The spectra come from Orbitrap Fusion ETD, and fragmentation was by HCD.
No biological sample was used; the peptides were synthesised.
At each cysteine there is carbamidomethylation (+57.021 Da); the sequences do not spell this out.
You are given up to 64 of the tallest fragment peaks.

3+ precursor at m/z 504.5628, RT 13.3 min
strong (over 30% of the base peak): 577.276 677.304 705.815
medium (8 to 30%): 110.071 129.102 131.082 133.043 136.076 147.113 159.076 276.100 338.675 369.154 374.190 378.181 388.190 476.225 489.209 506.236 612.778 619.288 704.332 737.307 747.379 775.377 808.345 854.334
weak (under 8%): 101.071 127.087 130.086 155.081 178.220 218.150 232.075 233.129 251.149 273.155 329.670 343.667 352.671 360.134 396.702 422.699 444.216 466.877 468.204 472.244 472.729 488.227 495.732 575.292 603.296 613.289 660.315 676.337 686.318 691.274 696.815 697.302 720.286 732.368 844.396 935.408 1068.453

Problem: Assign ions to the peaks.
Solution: {"147.113": "y1 +K", "218.150": "y2 +A", "378.181": "y3 +C", "506.236": "y4 +Q", "577.276": "y5 +A", "737.307": "y6 +C", "369.154": "y6²⁺", "808.345": "y7 +A", "1068.453": "y9 +PY", "612.778": "y10²⁺ +R", "677.304": "y11²⁺ +E", "705.815": "y12²⁺ +G", "159.076": "b2 +TG", "444.216": "b4 +ER", "704.332": "b6 +PY", "352.671": "b6²⁺", "775.377": "b7 +A", "388.190": "b7²⁺", "935.408": "b8 +C", "468.204": "b8²⁺", "129.102": "y1-H2O", "130.086": "y1-NH3", "488.227": "y4-H2O", "489.209": "y4-NH3", "720.286": "y6-NH3", "696.815": "y12-H2O²⁺", "697.302": "y12-NH3²⁺", "686.318": "b6-H2O", "343.667": "b6-H2O²⁺", "131.082": "a2", "676.337": "a6", "747.379": "a7", "232.075": "AC internal", "360.134": "CAQ internal", "101.071": "imm. Q", "133.043": "imm. C(cam)", "136.076": "imm. Y", "613.289": "y10²⁺ isotope"}

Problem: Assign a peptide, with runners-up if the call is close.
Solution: TGERPYACAQCAK
How sure: 99%

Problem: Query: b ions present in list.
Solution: b2, b4, b6, b7 and b8.

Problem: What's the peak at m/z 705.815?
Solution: It is y12²⁺ at m/z 705.815: the last 12 residues (GERPYACAQCAK), charge 2+.

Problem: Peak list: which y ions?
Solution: y1, y2, y3, y4, y5, y6, y7, y9, y10, y11 and y12.